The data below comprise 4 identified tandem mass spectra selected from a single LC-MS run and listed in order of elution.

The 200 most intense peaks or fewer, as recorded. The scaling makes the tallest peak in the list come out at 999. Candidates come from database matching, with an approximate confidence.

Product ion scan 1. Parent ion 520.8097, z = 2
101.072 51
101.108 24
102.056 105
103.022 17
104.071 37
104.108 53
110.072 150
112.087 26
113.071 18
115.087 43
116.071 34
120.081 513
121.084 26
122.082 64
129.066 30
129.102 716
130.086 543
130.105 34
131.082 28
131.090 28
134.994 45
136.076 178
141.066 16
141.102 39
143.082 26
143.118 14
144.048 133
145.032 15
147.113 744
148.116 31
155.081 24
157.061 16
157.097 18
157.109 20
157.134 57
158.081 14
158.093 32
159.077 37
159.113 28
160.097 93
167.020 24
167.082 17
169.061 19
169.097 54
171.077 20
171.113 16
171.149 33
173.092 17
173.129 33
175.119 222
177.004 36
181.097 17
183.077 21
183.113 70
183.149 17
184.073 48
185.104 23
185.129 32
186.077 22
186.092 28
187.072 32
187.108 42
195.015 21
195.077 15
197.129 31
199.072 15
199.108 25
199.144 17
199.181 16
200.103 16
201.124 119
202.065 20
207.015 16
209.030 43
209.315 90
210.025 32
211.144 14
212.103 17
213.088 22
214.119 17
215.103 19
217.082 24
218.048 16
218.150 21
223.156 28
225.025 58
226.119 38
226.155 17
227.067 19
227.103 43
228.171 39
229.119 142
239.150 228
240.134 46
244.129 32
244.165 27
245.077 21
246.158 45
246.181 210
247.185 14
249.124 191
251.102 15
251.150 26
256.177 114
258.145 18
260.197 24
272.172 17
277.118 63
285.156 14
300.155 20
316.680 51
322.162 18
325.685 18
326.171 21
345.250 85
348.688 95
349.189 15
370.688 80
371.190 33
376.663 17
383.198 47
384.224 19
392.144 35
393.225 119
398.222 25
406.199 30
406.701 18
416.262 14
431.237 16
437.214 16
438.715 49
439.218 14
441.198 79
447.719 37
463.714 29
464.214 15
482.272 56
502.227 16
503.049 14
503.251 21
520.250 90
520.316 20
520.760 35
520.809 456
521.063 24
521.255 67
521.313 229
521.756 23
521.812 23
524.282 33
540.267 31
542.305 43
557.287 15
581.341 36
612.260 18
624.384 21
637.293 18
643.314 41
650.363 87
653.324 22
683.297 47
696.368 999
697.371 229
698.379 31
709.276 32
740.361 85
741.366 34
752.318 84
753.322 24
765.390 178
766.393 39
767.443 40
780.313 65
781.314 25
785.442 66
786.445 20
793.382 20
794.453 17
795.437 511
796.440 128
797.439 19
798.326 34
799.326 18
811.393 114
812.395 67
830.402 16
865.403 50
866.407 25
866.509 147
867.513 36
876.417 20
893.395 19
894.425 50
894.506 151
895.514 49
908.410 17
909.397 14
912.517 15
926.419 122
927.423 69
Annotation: 147.11 (y1 +K) | 246.18 (y2 +V) | 345.25 (y3 +V) | 785.44 (y7) | 393.23 (y7++) | 256.18 (b2 +VR) | 482.27 (b4 +PE) | 581.34 (b5 +V) | 696.37 (b6 +D) | 348.69 (b6++) | 795.44 (b7 +V) | 398.22 (b7++) | 894.51 (b8 +V) | 129.10 (y1-H2O) | 130.09 (y1-NH3) | 228.17 (y2-H2O) | 239.15 (b2-NH3) | 767.44 (a7) | 866.51 (a8) | 520.81 (p++) | 326.17 (internal PEV) | 441.20 (internal PEVD) | 540.27 (internal PEVDV) | 101.11 (imm K) | 102.06 (imm E) | 112.09 (imm R-NH3) | 130.11 (y1-H2O isotope) | 131.09 (y1-NH3 isotope) | 148.12 (y1 isotope) | 247.19 (y2 isotope) | 349.19 (b6++ isotope) | 521.31 (p++ isotope) | 521.81 (p++ 2nd isotope) | 697.37 (b6 isotope) | 698.38 (b6 2nd isotope) | 786.45 (y7 isotope) | 796.44 (b7 isotope) | 797.44 (b7 2nd isotope) | 867.51 (a8 isotope) | 895.51 (b8 isotope)
Interpretation: VRPEVDVVK
ID confidence: 99%

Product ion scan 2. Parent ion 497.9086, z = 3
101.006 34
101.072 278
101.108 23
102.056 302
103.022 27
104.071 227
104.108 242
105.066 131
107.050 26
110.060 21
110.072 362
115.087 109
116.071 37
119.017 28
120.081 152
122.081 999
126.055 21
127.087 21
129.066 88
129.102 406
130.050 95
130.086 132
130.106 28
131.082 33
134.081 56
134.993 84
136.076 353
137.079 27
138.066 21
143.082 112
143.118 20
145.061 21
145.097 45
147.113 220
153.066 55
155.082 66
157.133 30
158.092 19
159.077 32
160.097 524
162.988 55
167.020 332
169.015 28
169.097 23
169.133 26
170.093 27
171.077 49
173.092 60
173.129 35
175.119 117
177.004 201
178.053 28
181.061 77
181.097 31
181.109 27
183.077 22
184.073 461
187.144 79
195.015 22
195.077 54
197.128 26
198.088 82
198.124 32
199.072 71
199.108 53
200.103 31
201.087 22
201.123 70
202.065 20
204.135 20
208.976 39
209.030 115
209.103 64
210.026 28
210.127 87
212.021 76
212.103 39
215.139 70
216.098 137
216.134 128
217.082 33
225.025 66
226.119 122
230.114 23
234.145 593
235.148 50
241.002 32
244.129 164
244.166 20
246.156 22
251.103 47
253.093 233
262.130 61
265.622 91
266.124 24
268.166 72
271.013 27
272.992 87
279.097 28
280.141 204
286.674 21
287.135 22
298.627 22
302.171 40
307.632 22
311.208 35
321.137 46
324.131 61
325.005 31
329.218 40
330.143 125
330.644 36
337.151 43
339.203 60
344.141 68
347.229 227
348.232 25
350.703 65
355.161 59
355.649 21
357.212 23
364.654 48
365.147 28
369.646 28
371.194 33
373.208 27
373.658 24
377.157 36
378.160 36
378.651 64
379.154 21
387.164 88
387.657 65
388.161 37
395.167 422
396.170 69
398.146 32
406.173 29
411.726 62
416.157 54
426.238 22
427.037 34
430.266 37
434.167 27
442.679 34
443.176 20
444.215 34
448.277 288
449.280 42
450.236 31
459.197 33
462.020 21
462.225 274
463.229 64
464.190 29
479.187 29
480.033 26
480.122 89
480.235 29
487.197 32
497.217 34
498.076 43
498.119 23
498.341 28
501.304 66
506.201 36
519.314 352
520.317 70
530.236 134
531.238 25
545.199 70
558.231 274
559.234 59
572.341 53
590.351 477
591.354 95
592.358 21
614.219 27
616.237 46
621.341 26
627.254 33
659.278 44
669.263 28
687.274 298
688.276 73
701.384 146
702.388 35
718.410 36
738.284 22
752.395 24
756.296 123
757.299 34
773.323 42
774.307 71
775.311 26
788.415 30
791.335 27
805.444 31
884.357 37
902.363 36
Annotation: 147.11 (y1 +K) | 234.15 (y2 +S) | 347.23 (y3 +L) | 448.28 (y4 +T) | 519.31 (y5 +A) | 590.35 (y6 +A) | 718.41 (y7 +Q) | 805.44 (y8 +S) | 143.08 (b2 +AA) | 280.14 (b3 +H) | 395.17 (b4 +D) | 198.09 (b4++) | 558.23 (b5 +Y) | 687.27 (b6 +E) | 344.14 (b6++) | 774.31 (b7 +S) | 387.66 (b7++) | 902.36 (b8 +Q) | 129.10 (y1-H2O) | 130.09 (y1-NH3) | 216.13 (y2-H2O) | 329.22 (y3-H2O) | 430.27 (y4-H2O) | 501.30 (y5-H2O) | 572.34 (y6-H2O) | 286.67 (y6-H2O++) | 701.38 (y7-NH3) | 350.70 (y7-H2O++) | 788.42 (y8-NH3) | 262.13 (b3-H2O) | 377.16 (b4-H2O) | 669.26 (b6-H2O) | 756.30 (b7-H2O) | 378.65 (b7-H2O++) | 884.36 (b8-H2O) | 442.68 (b8-H2O++) | 115.09 (a2) | 530.24 (a5) | 659.28 (a6) | 226.12 (internal AAT-H2O) | 244.13 (internal AAT) | 287.14 (internal SQA) | 302.17 (internal TLS) | 324.13 (internal AHD) | 357.21 (internal AATL) | 373.21 (internal ATLS) | 416.16 (internal HDY) | 487.20 (internal AHDY) | 545.20 (internal HDYE) | 101.07 (imm Q) | 101.11 (imm K) | 102.06 (imm E) | 110.07 (imm H) | 136.08 (imm Y) | 130.11 (y1-H2O isotope) | 137.08 (imm Y isotope) | 235.15 (y2 isotope) | 348.23 (y3 isotope) | 379.15 (b7-H2O++ isotope) | 388.16 (b7++ isotope) | 396.17 (b4 isotope) | 449.28 (y4 isotope) | 520.32 (y5 isotope) | 531.24 (a5 isotope) | 559.23 (b5 isotope) | 591.35 (y6 isotope) | 592.36 (y6 2nd isotope) | 688.28 (b6 isotope) | 702.39 (y7-NH3 isotope) | 757.30 (b7-H2O isotope) | 775.31 (b7 isotope)
Interpretation: AAHDYESQAATLSK
ID confidence: 99%

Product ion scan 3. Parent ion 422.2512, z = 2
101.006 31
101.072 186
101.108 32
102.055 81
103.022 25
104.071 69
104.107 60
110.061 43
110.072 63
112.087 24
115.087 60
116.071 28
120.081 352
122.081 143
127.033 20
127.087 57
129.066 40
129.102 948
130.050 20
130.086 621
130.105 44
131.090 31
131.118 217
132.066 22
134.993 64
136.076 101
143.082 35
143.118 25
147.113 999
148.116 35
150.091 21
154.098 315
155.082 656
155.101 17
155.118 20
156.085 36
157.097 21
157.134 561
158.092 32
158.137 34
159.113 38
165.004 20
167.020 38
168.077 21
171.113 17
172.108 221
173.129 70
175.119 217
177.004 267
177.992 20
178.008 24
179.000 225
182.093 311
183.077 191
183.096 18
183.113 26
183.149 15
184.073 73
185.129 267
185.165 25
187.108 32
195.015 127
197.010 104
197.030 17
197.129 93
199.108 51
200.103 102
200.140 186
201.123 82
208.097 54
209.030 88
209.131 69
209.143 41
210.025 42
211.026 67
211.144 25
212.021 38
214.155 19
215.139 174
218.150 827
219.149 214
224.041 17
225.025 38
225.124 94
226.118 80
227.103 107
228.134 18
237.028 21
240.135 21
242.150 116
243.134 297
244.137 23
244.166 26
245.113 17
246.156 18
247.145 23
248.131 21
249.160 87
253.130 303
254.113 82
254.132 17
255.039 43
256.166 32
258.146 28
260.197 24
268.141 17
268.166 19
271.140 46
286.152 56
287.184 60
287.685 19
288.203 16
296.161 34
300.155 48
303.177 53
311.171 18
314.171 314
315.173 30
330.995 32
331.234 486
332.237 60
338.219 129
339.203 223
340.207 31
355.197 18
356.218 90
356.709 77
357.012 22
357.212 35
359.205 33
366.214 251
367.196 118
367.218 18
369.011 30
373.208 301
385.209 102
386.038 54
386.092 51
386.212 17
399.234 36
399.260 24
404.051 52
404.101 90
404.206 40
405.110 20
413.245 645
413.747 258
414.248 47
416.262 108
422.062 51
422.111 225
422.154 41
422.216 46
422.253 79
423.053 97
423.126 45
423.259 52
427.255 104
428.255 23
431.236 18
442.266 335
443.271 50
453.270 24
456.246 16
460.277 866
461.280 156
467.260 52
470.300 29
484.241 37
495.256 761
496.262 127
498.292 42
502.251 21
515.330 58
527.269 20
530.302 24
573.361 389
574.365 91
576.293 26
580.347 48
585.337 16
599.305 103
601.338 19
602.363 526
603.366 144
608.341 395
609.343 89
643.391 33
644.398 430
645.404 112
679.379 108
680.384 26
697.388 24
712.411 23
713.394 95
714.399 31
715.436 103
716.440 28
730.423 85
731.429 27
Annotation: 147.11 (y1 +K) | 218.15 (y2 +A) | 331.23 (y3 +L) | 460.28 (y4 +E) | 573.36 (y5 +I) | 287.18 (y5++) | 644.40 (y6 +A) | 715.44 (y7 +A) | 200.10 (b2 +QA) | 271.14 (b3 +A) | 697.39 (b7) | 129.10 (y1-H2O) | 130.09 (y1-NH3) | 200.14 (y2-H2O) | 201.12 (y2-NH3) | 442.27 (y4-H2O) | 182.09 (b2-H2O) | 183.08 (b2-NH3) | 253.13 (b3-H2O) | 254.11 (b3-NH3) | 366.21 (b4-H2O) | 367.20 (b4-NH3) | 495.26 (b5-H2O) | 608.34 (b6-H2O) | 679.38 (b7-H2O) | 101.07 (a1) | 172.11 (a2) | 413.25 (p-H2O++) | 422.25 (p++) | 115.09 (internal AA-CO) | 143.08 (internal AA) | 157.13 (internal AI-CO) | 185.13 (internal AI) | 215.14 (internal IE-CO) | 225.12 (internal IE-H2O) | 243.13 (internal IE) | 256.17 (internal AAI) | 296.16 (internal AIE-H2O) | 314.17 (internal AIE) | 356.22 (internal IEL) | 385.21 (internal AAIE) | 427.26 (internal AIEL) | 101.11 (imm K) | 102.06 (imm E) | 130.11 (y1-H2O isotope) | 131.09 (y1-NH3 isotope) | 148.12 (y1 isotope) | 158.14 (internal AI-CO isotope) | 183.10 (b2-H2O isotope) | 244.14 (internal IE isotope) | 254.13 (b3-H2O isotope) | 287.69 (y5++ isotope) | 315.17 (internal AIE isotope) | 332.24 (y3 isotope) | 367.22 (b4-H2O isotope) | 386.21 (internal AAIE isotope) | 413.75 (p-H2O++ isotope) | 414.25 (p-H2O++ 2nd isotope) | 428.26 (internal AIEL isotope) | 443.27 (y4-H2O isotope) | 461.28 (y4 isotope) | 496.26 (b5-H2O isotope) | 574.37 (y5 isotope) | 609.34 (b6-H2O isotope) | 645.40 (y6 isotope) | 680.38 (b7-H2O isotope) | 716.44 (y7 isotope)
Interpretation: QAAIELAK
ID confidence: 99%

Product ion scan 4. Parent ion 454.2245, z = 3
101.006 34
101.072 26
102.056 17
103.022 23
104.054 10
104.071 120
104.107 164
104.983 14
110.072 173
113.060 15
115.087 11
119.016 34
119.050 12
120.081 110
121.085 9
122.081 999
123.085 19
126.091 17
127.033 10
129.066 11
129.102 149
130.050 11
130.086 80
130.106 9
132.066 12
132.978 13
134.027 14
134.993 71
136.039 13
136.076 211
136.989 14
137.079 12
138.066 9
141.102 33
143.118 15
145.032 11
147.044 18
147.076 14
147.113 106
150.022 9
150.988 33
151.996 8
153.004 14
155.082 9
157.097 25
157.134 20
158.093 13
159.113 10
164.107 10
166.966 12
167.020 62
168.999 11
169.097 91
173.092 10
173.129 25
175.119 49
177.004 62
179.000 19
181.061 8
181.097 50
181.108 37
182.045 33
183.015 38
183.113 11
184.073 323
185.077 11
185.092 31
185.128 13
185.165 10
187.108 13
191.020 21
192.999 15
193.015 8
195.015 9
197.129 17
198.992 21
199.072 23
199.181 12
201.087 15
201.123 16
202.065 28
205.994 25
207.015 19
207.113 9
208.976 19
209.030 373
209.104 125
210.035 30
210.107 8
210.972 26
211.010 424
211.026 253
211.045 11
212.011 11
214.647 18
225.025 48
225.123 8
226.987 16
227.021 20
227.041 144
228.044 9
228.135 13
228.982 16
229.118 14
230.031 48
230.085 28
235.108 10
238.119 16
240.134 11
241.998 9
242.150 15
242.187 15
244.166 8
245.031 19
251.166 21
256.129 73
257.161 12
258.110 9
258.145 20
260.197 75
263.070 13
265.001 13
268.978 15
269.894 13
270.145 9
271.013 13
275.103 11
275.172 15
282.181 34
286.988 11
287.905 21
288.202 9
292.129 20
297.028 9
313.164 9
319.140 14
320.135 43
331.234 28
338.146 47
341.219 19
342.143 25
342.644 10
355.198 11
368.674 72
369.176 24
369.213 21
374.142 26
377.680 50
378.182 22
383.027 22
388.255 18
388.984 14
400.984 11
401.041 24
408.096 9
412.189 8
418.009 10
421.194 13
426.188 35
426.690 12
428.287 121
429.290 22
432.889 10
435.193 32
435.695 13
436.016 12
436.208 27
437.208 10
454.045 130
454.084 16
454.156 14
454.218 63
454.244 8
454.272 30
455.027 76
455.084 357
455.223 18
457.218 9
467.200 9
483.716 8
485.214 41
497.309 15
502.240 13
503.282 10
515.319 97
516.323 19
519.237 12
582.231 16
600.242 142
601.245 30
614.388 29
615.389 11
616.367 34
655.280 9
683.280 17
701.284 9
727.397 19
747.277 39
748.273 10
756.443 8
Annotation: 147.11 (y1 +K) | 260.20 (y2 +L) | 331.23 (y3 +A) | 428.29 (y4 +P) | 214.65 (y4++) | 515.32 (y5 +S) | 614.39 (y6 +V) | 209.10 (b2 +HA) | 338.15 (b3 +E) | 485.21 (b4 +F) | 600.24 (b5 +D) | 747.28 (b6 +M[+15.9949]) | 374.14 (b6++) | 129.10 (y1-H2O) | 130.09 (y1-NH3) | 242.19 (y2-H2O) | 497.31 (y5-H2O) | 320.14 (b3-H2O) | 582.23 (b5-H2O) | 683.28 (b6-CH4SO) | 181.11 (a2) | 457.22 (a4) | 432.89 (p-CH4SO+++) | 238.12 (internal SPA-H2O) | 256.13 (internal SPA) | 282.18 (internal PAL) | 355.20 (internal VSPA) | 369.21 (internal SPAL) | 102.06 (imm E) | 104.05 (imm M) | 110.07 (imm H) | 120.08 (imm F) | 121.09 (imm F isotope) | 130.11 (y1-H2O isotope) | 210.11 (b2 isotope) | 429.29 (y4 isotope) | 516.32 (y5 isotope) | 601.25 (b5 isotope) | 615.39 (y6 isotope)
Interpretation: HAEFDM[+15.9949]VSPALK
ID confidence: 99%

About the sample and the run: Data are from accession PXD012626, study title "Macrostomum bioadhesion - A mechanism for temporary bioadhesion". Organism: Macrostomum lignano. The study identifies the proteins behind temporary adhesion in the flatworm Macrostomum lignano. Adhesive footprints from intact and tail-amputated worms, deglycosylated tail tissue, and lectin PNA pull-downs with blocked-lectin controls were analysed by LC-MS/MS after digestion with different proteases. For digestion, trypsin was used. Note that the data were acquired on Q Exactive with HCD fragmentation.